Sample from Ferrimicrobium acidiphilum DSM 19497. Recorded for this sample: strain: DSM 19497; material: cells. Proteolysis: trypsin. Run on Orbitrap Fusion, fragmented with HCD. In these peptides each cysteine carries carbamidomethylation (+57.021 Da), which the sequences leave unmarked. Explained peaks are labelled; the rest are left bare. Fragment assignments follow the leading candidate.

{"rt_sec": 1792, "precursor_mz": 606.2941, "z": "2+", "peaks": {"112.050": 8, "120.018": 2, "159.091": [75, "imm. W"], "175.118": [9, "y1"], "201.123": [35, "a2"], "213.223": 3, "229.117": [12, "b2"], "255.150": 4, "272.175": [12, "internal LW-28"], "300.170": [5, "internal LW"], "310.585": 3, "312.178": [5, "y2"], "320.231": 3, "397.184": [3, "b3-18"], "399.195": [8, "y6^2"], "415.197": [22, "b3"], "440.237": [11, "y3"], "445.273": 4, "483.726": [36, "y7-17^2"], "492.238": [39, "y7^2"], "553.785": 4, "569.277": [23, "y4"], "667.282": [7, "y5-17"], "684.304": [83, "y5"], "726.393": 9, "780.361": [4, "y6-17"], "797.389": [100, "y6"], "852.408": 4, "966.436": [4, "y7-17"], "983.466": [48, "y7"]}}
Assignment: DLWLDEQHR - 0.99
Modified residues: none; Theoretical neutral mass: 1210.5731 Da; Bonds covered: 7 of 8; From protein: DinB superfamily protein (FEAC_18290, A0A0D8FW37); Precursor neutral mass: 1210.574 Da